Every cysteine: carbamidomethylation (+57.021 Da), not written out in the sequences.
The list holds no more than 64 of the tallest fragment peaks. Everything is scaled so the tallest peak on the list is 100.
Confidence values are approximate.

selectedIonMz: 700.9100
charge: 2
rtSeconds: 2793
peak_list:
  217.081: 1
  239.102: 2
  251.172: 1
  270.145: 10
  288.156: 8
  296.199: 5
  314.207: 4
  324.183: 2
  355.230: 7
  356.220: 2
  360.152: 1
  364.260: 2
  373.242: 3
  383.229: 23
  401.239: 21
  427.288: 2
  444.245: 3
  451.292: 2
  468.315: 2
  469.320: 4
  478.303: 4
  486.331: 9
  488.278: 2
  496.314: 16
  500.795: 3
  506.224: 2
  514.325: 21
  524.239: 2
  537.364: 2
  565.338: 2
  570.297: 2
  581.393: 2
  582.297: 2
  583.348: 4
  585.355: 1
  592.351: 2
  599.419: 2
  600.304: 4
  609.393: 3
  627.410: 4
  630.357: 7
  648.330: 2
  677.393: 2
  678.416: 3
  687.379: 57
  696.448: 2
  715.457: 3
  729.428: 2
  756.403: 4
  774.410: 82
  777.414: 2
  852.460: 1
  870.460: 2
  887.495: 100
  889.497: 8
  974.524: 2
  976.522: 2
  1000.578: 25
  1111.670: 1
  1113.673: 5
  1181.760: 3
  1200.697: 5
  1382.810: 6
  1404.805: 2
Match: SLSLILSGDQVLR (99%)
Modified residues: none
Elemental formula: C61H109N17O20
Monoisotopic mass: 1399.8035 Da
Error: +1.4 ppm
Share of listed intensity explained: 80%
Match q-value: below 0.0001
Neutral mass: 1399.805 Da
Order not fixed by the main ion series: S1-L2, D9-R13
Fragment ions: 270.145 b3-H2O; 288.156 b3; 296.199 int(LSL-H2O); 314.207 int(LSL); 373.242 a4; 383.229 b4-H2O; 401.239 b4; 486.331 a5; 496.314 b5-H2O; 500.795 y9(2+); 514.325 b5; 609.393 b6-H2O; 627.410 b6; 630.357 y5; 687.379 y6; 756.403 y7-H2O; 774.410 y7; 870.460 y8-NH3; 887.495 y8; 1000.578 y9; 1113.673 y10; 1200.697 y11

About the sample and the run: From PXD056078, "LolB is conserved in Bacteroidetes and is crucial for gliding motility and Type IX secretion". organism=Flavobacterium johnsoniae. Digestion of the proteins employed trypsin. MS/MS acquired on timsTOF Pro.